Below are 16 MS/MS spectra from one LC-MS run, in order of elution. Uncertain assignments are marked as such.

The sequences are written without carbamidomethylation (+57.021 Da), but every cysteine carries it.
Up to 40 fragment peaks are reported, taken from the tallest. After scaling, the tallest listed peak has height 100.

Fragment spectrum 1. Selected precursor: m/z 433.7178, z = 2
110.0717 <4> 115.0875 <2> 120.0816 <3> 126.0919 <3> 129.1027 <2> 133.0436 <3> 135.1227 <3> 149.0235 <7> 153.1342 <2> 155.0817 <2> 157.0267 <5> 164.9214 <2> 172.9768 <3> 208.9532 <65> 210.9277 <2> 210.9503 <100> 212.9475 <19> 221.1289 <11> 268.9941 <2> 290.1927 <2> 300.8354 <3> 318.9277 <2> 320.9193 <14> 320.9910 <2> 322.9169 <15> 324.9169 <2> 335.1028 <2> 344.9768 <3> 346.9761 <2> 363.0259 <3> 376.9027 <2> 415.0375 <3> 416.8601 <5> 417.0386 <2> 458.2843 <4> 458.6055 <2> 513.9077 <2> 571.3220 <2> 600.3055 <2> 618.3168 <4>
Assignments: y1 (153.13), y2 (290.19), y4 (458.28), y5 (618.32), y1-18 (135.12), a2 (221.13), imm. H (110.07), imm. F (120.08), imm. C(cam) (133.04)
Assignment: TFCPAHK(+6.02)
Estimated confidence: favoured

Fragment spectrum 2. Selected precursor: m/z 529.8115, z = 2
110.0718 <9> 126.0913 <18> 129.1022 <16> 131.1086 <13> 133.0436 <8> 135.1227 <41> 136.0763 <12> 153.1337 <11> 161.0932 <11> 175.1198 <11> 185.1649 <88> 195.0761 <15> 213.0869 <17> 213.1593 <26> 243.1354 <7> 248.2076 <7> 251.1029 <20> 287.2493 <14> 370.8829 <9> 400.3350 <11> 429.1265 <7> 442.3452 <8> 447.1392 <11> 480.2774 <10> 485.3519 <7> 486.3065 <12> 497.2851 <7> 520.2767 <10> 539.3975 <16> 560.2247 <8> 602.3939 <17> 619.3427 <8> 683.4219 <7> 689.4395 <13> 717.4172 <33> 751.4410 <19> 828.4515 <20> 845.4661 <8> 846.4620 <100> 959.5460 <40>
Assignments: y1 (153.13), y2 (287.25), y3 (400.34), y5 (602.39), y6 (717.42), y7 (846.46), y8 (959.55), y8(2+) (480.28), b2 (213.16), y1-18 (135.12), y7-18 (828.45), a2 (185.16), internal-LE (243.14), internal-LK(+6.02) (248.21), internal-EDSD (447.14)
Assignment: VLEDSDLK(+6.02)K(+6.02)
Estimated confidence: secure
PTMs: a heavy SILAC label on K8 and a heavy SILAC label on K9 | Elemental formula: C33[13C]12H79N11O17 | Explained intensity: 60% | Bond coverage: 7 of 8 | Stretches of unproven order: S5-D6

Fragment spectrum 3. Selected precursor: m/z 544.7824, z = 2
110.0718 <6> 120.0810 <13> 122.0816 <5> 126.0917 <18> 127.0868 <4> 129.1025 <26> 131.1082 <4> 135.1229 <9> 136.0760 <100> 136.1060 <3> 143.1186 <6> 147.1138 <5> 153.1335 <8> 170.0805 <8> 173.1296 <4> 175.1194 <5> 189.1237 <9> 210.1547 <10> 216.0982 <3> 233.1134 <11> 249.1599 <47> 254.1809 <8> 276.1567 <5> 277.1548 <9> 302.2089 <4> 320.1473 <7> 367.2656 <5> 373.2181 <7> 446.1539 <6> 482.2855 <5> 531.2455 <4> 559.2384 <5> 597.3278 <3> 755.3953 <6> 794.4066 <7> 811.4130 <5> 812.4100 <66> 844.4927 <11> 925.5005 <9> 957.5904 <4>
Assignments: y1 (153.13), y2 (254.18), y3 (367.27), y5 (597.33), y7 (755.40), y8 (812.41), y9 (925.50), b2 (277.15), y1-18 (135.12), y1-17 (136.11), y8-18 (794.41), a2 (249.16), internal-GGT (216.10), imm. Y (136.08)
Assignment: YLGGTDDLTK(+6.02)
Estimated confidence: secure
PTMs: a heavy SILAC label on K10 | Elemental formula: C41[13C]6H75N11O18 | Explained intensity: 59% | Bond coverage: 7 of 9 | Stretches of unproven order: G4-T5

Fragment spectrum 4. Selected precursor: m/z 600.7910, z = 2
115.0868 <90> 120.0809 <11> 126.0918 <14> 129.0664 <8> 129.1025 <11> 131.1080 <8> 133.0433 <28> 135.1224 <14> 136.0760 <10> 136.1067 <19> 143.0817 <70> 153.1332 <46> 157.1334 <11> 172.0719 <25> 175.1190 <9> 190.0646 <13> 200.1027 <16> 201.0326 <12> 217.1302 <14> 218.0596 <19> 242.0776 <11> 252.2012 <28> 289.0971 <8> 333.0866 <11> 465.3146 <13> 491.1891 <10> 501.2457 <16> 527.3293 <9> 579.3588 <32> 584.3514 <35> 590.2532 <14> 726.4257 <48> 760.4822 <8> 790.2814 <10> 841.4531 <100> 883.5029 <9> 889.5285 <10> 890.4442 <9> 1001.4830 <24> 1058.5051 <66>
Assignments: y1 (153.13), y2 (252.20), y4 (465.31), y5 (579.36), y6 (726.43), y7 (841.45), y8 (1001.48), y8(2+) (501.25), y9 (1058.51), b2 (143.08), b3 (200.10), y1-18 (135.12), y1-17 (136.11), a2 (115.09), internal-AG (129.07), internal-GC-28 (190.06), internal-GC (218.06), internal-AGC (289.10), internal-GCD (333.09), internal-DFNN (491.19), imm. F (120.08), imm. C(cam) (133.04)
Assignment: AAGCDFNNVVK(+6.02)
Estimated confidence: secure
PTMs: a heavy SILAC label on K11 | Elemental formula: C44[13C]6H79N15O17S | Explained intensity: 75% | Bond coverage: 8 of 10 | Stretches of unproven order: N8-V9

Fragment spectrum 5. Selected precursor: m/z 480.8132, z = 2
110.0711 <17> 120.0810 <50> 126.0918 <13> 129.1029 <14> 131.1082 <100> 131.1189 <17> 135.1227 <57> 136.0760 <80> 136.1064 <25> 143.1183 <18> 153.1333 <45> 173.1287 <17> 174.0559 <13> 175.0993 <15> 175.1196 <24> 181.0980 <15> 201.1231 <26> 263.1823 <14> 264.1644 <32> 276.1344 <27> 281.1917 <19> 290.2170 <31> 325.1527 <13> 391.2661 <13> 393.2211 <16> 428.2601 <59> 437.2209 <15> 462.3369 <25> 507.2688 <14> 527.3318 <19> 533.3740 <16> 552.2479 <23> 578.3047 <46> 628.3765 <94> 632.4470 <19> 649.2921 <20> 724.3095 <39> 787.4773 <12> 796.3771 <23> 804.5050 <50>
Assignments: y1 (153.13), y4 (462.34), y5 (533.37), y6 (632.45), b2 (201.12), y1-18 (135.12), y1-17 (136.11), a2 (173.13)
Assignment: LSQVAPVLK(+6.02)
Estimated confidence: probable
PTMs: a heavy SILAC label on K9 | Elemental formula: C38[13C]6H79N11O12 | Explained intensity: 19% | Bond coverage: 5 of 8 | Stretches of unproven order: L1-S2, P6-L8

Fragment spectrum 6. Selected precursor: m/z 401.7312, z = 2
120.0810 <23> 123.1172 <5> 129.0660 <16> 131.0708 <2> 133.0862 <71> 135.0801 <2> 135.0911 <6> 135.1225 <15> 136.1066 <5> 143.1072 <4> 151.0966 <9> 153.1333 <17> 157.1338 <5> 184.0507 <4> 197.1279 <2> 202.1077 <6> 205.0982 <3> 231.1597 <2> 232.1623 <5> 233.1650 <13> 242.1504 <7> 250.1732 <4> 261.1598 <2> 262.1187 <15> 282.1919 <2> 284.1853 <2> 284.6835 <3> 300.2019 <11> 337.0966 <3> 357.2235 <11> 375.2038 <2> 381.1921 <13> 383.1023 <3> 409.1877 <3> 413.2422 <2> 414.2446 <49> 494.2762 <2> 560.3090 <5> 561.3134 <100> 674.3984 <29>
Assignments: y1 (153.13), y2 (300.20), y3 (357.22), y4 (414.24), y5 (561.31), y6 (674.40), b2 (129.07), b3 (242.15), y1-18 (135.12), y1-17 (136.11), y2-18 (282.19), internal-FG (205.10), internal-IF-28 (233.17), internal-IF (261.16), internal-FGG (262.12), internal-IFGG (375.20), internal-FGGF (409.19), imm. F (120.08)
Assignment: GAIFGGFK(+6.02)
Estimated confidence: secure
PTMs: a heavy SILAC label on K8 | Elemental formula: C33[13C]6H57N9O9 | Explained intensity: 67% | Bond coverage: 6 of 7 | Stretches of unproven order: G1-A2

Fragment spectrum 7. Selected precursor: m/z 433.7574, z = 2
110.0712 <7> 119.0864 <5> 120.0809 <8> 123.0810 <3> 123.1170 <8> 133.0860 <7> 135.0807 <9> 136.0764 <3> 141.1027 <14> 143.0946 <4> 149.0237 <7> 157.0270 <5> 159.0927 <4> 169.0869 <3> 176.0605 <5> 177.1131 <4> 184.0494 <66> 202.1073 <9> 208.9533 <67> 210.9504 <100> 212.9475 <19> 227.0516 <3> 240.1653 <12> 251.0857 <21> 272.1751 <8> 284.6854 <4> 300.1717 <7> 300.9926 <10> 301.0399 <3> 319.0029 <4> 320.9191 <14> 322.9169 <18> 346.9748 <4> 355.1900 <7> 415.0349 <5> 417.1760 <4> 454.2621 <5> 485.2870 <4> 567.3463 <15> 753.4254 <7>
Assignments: y2 (240.17), y3 (355.19), y4 (454.26), y5 (567.35), y6 (753.43), b2 (300.17), a2 (272.18), imm. W (159.09)
Assignment: IWLVDSK(+6.02)
Estimated confidence: probable
PTMs: a heavy SILAC label on K7 | Elemental formula: C35[13C]6H65N9O11 | Explained intensity: 13% | Bond coverage: 5 of 6 | Stretches of unproven order: S6-K7

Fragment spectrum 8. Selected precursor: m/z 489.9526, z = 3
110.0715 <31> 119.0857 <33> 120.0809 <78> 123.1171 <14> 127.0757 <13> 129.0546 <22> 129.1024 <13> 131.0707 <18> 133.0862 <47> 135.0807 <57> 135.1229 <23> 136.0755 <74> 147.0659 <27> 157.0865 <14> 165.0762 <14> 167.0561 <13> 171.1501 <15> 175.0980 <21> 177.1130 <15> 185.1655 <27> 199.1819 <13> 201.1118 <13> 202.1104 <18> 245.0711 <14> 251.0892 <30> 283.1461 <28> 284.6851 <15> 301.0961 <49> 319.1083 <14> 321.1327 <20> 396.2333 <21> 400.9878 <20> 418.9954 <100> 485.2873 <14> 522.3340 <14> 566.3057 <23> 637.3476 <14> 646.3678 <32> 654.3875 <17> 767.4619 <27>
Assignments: no assignments
Assignment: no reliable match

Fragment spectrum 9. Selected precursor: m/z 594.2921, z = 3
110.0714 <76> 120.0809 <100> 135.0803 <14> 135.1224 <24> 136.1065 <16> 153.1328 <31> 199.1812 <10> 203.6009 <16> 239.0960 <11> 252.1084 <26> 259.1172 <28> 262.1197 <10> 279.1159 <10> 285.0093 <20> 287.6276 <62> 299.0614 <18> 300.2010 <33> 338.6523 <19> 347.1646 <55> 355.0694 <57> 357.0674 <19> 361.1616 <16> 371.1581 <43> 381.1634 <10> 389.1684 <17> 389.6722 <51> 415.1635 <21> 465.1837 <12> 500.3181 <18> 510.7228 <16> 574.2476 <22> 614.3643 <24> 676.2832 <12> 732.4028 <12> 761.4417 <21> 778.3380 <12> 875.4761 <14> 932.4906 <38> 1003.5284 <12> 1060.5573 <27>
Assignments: y1 (153.13), y2 (300.20), y4 (500.32), y5 (614.36), y7 (875.48), y8 (932.49), y9 (1003.53), y10 (1060.56), b2 (252.11), b3 (389.17), b4(2+) (259.12), b5 (574.25), b5(2+) (287.63), b6(2+) (361.16), b7 (778.34), b7(2+) (389.67), b10(2+) (510.72), y1-18 (135.12), y1-17 (136.11), b3-18 (371.16), b5-17(2+) (279.12), b7-17(2+) (381.16), b13-17(2+) (676.28), internal-NF (262.12), imm. H (110.07), imm. F (120.08)
Assignment: HNHQGFGAGNFNSLFK(+6.02)
Estimated confidence: secure
PTMs: a heavy SILAC label on K16 | Elemental formula: C74[13C]6H111N25O22 | Explained intensity: 71% | Bond coverage: 13 of 15 | Stretches of unproven order: H1-N2, S13-L14

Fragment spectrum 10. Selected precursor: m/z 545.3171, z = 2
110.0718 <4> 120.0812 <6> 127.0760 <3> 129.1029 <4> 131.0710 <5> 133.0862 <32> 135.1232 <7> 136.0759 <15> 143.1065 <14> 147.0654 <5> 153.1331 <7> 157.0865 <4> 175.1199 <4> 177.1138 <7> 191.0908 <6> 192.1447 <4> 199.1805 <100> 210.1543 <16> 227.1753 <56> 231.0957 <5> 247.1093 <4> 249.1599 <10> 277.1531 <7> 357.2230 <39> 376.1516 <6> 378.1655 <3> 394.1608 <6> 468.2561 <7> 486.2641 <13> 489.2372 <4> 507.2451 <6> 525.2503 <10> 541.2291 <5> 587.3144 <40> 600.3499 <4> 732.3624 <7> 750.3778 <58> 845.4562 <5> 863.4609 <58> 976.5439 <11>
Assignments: y1 (153.13), y2 (210.15), y3 (357.22), y4 (486.26), y5 (587.31), y6 (750.38), y7 (863.46), y8 (976.54), b2 (227.18), y1-18 (135.12), y2-18 (192.14), y4-18 (468.26), y6-18 (732.36), y7-18 (845.46), a2 (199.18), internal-TE (231.10), internal-IY-28 (249.16), internal-IY (277.15), internal-YTE-18 (376.15), internal-TEF (378.17), internal-YTE (394.16), internal-IYTE (507.25), internal-YTEF (541.23), imm. F (120.08), imm. Y (136.08)
Assignment: LLIYTEFGK(+6.02)
Estimated confidence: secure
PTMs: a heavy SILAC label on K9 | Elemental formula: C47[13C]6H82N10O14 | Explained intensity: 82% | Bond coverage: 8 of 8 | Stretches of unproven order: none

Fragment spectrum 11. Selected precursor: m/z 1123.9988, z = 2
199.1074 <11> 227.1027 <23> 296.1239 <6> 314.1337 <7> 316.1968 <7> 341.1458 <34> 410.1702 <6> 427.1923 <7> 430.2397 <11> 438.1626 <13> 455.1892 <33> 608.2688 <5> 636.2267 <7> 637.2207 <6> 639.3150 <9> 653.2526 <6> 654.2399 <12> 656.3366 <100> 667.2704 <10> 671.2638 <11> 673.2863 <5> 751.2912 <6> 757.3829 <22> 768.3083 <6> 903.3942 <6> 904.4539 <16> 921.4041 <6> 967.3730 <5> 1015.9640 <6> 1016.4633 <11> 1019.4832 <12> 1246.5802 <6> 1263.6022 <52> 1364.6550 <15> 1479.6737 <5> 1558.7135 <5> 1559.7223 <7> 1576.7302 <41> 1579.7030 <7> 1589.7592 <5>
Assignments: y2 (316.20), y3 (430.24), y5 (656.34), y6 (757.38), y7 (904.45), y8 (1019.48), y10 (1263.60), y11 (1364.66), y12 (1479.67), y13 (1576.73), y17(2+) (1015.96), b3 (314.13), b6 (671.26), y5-17 (639.32), y10-17 (1246.58), y13-18 (1558.71), b3-18 (296.12), b6-18 (653.25), b6-17 (654.24), b7-17 (751.29), b9-17 (967.37), internal-TP (199.11), internal-PE (227.10), internal-PEN (341.15), internal-FDF (410.17), internal-PENN (455.19), internal-PFDFT (608.27), internal-PENNPD (667.27), internal-PDTPFD (673.29), y17(2+)+i (1016.46), y13-18+i (1559.72)
Assignment: DTPENNPDTPFDFTPENYK(+6.02)
Estimated confidence: secure
PTMs: a heavy SILAC label on K19 | Elemental formula: C93[13C]6H137N23O37 | Explained intensity: 89% | Bond coverage: 12 of 18 | Stretches of unproven order: D1-T2, E4-N6, P10-F11, P15-E16, Y18-K19

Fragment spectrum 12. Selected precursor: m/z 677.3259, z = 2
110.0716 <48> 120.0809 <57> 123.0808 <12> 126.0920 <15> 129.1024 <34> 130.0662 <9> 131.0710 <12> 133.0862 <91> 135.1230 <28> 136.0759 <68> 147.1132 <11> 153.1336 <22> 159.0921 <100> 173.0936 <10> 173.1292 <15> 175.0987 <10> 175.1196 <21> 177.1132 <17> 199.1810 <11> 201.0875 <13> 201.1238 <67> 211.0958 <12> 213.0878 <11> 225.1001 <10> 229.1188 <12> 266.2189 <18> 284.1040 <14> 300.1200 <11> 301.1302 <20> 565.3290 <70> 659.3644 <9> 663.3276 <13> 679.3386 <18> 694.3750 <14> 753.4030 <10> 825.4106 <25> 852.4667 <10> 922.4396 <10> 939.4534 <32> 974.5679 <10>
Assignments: y1 (153.13), y2 (266.22), y5 (565.33), y6 (694.38), y7 (825.41), y8 (939.45), b2 (229.12), y1-18 (135.12), y8-17 (922.44), a2 (201.12), internal-PSD (300.12), imm. W (159.09)
Assignment: DIWNMEPSDLK(+6.02)
Estimated confidence: secure
PTMs: a heavy SILAC label on K11 | Elemental formula: C53[13C]6H90N14O20S | Explained intensity: 41% | Bond coverage: 7 of 10 | Stretches of unproven order: D1-I2, P7-D9

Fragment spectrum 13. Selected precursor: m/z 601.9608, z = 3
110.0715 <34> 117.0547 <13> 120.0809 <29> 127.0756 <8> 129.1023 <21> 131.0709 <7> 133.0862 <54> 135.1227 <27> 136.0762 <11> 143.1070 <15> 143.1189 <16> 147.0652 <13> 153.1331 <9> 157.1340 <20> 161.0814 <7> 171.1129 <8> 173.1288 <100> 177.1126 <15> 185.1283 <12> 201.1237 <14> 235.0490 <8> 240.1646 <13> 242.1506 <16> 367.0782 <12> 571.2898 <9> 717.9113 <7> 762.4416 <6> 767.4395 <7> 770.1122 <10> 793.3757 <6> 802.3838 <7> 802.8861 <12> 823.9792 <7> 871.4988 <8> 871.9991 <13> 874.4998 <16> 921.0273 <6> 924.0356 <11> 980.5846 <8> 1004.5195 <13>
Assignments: y1 (153.13), y2 (240.16), y9 (1004.52), y10(2+) (571.29), y14(2+) (802.38), b2 (201.12), y1-18 (135.12), y14-18(2+) (793.38), a2 (173.13), imm. H (110.07), imm. F (120.08), y14(2+)+i (802.89)
Assignment: SIEDFAHSSFQMALSK(+6.02)
Estimated confidence: favoured

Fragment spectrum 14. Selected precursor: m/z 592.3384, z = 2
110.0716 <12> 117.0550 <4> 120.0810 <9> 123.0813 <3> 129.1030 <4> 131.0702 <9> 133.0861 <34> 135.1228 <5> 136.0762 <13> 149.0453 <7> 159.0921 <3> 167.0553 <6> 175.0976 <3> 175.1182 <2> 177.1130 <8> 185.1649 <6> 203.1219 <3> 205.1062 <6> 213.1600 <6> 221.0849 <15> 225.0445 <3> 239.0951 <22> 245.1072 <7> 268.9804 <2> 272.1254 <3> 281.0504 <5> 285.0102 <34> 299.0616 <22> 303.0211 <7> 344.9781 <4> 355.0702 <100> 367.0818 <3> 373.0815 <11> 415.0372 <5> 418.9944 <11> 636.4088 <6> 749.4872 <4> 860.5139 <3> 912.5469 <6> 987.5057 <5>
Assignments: y6 (636.41), y7 (749.49), y8 (912.55), b3 (272.13), y1-18 (135.12), imm. Y (136.08)
Assignment: DGVYILDLAAK(+6.02)
Estimated confidence: uncertain

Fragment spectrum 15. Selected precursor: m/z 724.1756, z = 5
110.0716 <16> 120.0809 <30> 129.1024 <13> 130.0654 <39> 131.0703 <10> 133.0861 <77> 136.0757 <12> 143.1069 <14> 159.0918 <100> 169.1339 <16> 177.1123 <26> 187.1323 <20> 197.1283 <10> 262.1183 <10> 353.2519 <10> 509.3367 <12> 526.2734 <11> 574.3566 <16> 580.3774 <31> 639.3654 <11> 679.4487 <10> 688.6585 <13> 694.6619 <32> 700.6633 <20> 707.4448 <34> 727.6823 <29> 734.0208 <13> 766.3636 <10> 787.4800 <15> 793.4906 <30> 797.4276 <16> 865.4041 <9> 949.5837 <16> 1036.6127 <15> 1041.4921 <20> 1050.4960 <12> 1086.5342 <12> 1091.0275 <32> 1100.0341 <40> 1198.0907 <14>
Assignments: y3 (353.25), y5 (509.34), y6 (580.38), y7 (679.45), y8 (793.49), y10 (949.58), y11 (1036.61), b20(2+) (1050.50), b20(3+) (700.66), b21(2+) (1100.03), b23(2+) (1198.09), b20-18(2+) (1041.49), b21-18(2+) (1091.03), internal-VP-28 (169.13), internal-VP (197.13), imm. H (110.07), imm. W (159.09)
Assignment: LGVHALSCHGWVLGEHGDSSVPVWSGVNVAGVSLK(+6.02)
Estimated confidence: probable
PTMs: a heavy SILAC label on K35 | Elemental formula: C155[13C]6H248N46O47S | Explained intensity: 46% | Bond coverage: 10 of 34 | Stretches of unproven order: L1-S20, P22-V23, G26-V27, G31-V32, S33-K35

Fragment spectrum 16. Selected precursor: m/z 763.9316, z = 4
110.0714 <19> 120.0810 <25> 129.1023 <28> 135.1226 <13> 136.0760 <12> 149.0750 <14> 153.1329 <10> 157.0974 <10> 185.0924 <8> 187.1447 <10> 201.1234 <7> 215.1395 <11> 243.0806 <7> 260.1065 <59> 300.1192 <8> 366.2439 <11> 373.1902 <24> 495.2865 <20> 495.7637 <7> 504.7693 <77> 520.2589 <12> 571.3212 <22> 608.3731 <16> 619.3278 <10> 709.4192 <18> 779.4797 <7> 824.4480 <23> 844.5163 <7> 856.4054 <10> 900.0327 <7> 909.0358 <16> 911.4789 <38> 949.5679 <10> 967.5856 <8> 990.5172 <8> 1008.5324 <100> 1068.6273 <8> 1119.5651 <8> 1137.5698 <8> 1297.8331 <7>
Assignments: y1 (153.13), y3 (366.24), y4 (495.29), y5 (608.37), y6 (709.42), y7 (824.45), y8 (911.48), y9 (1008.53), y9(2+) (504.77), y10 (1137.57), b2 (260.11), b3 (373.19), b4 (520.26), b5 (619.33), b9 (1068.63), b15(2+) (844.52), b16(2+) (909.04), y1-18 (135.12), y9-18 (990.52), y9-18(2+) (495.76), y10-18 (1119.57), b2-17 (243.08), b8-18 (949.57), b16-18(2+) (900.03), internal-PS-28 (157.10), internal-PS (185.09), internal-TL-28 (187.14), internal-TL (215.14), internal-PSD (300.12), imm. F (120.08)
Assignment: MQIFVK(+6.02)TLTGK(+6.02)TITLEVEPSDTIENVK(+6.02)
Estimated confidence: secure
PTMs: a heavy SILAC label on K6, a heavy SILAC label on K11 and a heavy SILAC label on K27 | Elemental formula: C117[13C]18H228N32O44S | Explained intensity: 82% | Bond coverage: 16 of 26 | Stretches of unproven order: M1-Q2, K6-T9, G10-L15, N25-V26

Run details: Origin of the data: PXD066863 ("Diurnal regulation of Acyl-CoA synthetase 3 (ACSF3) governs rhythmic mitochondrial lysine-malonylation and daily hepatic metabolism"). The sample is from Mus musculus. Sample details: material: liver; genotype: Acsf3 knockdown (sh-Acsf3); time: 21 hour; extract: anti-malonyl-lysine antibody enrichment; spike-in: heavy SILAC liver reference mix. Protease used: trypsin. These are HCD spectra acquired on Orbitrap Exploris 480.